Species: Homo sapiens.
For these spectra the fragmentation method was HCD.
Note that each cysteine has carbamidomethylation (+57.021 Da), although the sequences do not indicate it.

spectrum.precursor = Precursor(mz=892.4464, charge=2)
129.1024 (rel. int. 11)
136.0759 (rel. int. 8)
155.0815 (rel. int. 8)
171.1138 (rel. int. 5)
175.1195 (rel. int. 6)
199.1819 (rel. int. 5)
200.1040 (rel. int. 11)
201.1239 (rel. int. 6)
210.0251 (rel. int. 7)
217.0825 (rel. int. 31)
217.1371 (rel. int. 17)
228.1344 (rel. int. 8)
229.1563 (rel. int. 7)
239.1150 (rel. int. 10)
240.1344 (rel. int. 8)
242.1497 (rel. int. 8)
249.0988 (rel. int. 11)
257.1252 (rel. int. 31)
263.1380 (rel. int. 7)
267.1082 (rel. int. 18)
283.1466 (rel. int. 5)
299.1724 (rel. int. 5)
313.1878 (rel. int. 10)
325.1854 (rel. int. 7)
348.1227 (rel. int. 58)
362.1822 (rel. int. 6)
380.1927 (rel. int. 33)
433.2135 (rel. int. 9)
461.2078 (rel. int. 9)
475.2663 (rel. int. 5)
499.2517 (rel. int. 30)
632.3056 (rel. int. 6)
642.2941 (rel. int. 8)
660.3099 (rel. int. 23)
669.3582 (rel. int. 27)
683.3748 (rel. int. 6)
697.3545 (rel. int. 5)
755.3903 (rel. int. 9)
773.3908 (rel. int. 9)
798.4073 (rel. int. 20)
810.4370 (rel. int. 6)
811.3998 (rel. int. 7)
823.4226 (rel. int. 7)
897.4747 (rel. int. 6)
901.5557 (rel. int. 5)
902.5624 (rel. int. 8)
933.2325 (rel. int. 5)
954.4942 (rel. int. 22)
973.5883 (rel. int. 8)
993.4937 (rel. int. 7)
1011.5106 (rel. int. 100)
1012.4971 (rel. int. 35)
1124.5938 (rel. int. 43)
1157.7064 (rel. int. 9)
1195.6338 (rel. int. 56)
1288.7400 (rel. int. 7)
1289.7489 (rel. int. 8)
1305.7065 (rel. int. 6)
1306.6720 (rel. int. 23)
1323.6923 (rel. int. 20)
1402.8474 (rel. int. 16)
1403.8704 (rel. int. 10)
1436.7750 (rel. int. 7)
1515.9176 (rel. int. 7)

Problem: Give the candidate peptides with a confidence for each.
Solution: TDMIQALGGVEGILEHT - very strong

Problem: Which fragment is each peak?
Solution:
y2 257.1252
y4 499.2517
y6 669.3582
y7 798.4073
y8 897.4747
y9 954.4942
y10 1011.5106
y11 1124.5938
y12 1195.6338
y13 1323.6923
y14 1436.7750
b2 217.0825
b3 348.1227
b4 461.2078
b6 660.3099
b7 773.3908
y2-H2O 239.1150
y10-H2O 993.4937
y13-NH3 1306.6720
b6-H2O 642.2941
a4 433.2135
a6 632.3056
internal-LG 171.1138
internal-QA 200.1040
internal-LGG 228.1344
internal-IQ 242.1497
internal-EH-H2O 249.0988
internal-EH 267.1082
internal-ALGG 299.1724
internal-IQA 313.1878
internal-LEH-H2O 362.1822
internal-LEH 380.1927

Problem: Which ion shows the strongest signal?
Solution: The peak at m/z 1011.5106 is the ion y10, which here means the last 10 residues (GGVEGILEHT), charge 1+.

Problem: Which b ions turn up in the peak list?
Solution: b2, b3, b4, b6 and b7.

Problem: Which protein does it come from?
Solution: Pre-mRNA-processing-splicing factor 8 (PRPF8, Q6P2Q9), residues 1472 to 1488.